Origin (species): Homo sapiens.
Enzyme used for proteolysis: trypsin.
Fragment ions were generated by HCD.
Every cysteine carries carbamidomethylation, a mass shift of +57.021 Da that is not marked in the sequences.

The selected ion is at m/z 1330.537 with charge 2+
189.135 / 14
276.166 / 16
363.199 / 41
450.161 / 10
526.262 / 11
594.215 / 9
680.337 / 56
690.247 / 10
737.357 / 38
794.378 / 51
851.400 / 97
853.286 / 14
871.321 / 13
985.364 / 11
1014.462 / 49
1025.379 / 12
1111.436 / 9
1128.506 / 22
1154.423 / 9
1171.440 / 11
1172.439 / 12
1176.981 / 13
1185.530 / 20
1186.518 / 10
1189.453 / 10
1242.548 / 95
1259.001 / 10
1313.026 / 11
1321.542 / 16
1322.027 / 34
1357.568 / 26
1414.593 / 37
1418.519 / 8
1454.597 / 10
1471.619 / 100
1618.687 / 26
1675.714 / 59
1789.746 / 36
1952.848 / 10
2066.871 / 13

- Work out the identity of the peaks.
  189.14 [y(1) +R[Methyl]]; 276.17 [y(2) +S]; 363.20 [y(3) +S]; 526.26 [y(4) +Y]; 680.34 [y(6) +PG]; 737.36 [y(7) +G]; 794.38 [y(8) +G]; 851.40 [y(9) +G]; 1014.46 [y(10) +Y]; 1128.51 [y(11) +N]; 1185.53 [y(12) +G]; 1242.55 [y(13) +G]; 1357.57 [y(14) +D]; 1414.59 [y(15) +G]; 1471.62 [y(16) +G]; 1618.69 [y(17) +F]; 1675.71 [y(18) +G]; 1789.75 [y(19) +N]; 2066.87 [y(22) +GGY]; 1176.98 [y(26) 2+]; 594.22 [b(7)]; 871.32 [b(10) +GGY]; 985.36 [b(11) +N]; 1189.45 [b(13) +GF]; 1418.52 [b(16) +GGD]; 1454.60 [y(16)-NH3]; 1111.44 [y(24)-NH3 2+]; 690.25 [b(9)-H2O]; 1171.44 [b(13)-H2O]; 1321.54 [p-H2O 2+]; 1322.03 [p-NH3 2+]; 1172.44 [b(13)-H2O isotope]

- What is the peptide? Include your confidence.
  GSYGGGDGGYNGFGGDGGNYGGGPGYSSR[Methyl], 99%

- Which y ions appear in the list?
  y1, y2, y3, y4, y6, y7, y8, y9, y10, y11, y12, y13, y14, y15, y16, y17, y18, y19, y22 and y26.

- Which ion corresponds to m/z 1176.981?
  Assignment for m/z 1176.981: y(26) 2+, i.e. the last 26 residues (GGGDGGYNGFGGDGGNYGGGPGYSSR), charge 2+.